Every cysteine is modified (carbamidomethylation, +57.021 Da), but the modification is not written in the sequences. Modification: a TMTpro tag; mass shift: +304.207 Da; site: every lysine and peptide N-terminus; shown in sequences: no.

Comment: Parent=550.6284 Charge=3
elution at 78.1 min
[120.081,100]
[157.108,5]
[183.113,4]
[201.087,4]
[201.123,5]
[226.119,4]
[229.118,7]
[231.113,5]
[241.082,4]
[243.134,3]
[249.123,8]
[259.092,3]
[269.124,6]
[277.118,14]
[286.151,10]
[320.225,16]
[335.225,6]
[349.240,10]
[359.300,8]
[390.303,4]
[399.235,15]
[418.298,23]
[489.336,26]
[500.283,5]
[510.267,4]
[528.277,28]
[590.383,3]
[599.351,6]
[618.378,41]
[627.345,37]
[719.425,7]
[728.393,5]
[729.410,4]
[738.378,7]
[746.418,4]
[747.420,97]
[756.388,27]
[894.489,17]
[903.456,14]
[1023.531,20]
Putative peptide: unidentified

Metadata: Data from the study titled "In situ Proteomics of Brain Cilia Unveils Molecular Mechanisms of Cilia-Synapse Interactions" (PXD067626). The sample analysed here came from Mus musculus. Sample conditions: extract: streptavidin-enriched biotinylated proteins; fraction: fraction 2. The proteins had been digested by trypsin. Peptides were fragmented with HCD.